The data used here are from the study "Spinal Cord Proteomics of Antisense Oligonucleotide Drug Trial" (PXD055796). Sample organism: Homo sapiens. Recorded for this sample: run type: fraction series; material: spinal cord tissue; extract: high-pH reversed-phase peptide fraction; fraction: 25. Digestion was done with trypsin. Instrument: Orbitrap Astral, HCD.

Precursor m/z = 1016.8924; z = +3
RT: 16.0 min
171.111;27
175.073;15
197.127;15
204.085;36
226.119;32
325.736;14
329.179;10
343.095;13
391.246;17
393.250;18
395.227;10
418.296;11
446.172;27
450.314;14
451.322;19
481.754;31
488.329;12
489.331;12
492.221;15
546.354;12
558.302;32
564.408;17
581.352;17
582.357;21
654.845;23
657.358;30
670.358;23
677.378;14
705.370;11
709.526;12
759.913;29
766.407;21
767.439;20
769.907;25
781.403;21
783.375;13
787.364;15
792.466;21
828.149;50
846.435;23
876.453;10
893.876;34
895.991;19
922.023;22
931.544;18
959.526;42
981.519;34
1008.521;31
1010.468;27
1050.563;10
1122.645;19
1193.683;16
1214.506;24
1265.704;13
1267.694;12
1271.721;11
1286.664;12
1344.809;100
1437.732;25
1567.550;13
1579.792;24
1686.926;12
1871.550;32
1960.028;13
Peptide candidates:
- [+304.2071]-LAPANGMPTGENVISVAELINAMK[+304.2071], probability 90%
Chemical formula: C121[13C]14H228N30[15N]4O40S2
Theoretical neutral mass: 3047.6645 Da
Cleavages seen: 8 of 23
Source protein: Mitochondrial proton/calcium exchanger protein (LETM1, O95202)
Organism: Homo sapiens
Measured neutral mass: 3047.655 Da
Order not shown by the fragments: P3-M7, P8-V16, E18-I20, N21-A22
What each peak is:
- b1, 418.296
- y1, 451.322
- b2, 489.331
- y2, 582.357
- y4, 767.439
- b7, 959.526
- y7, 1122.645
- y8, 1193.683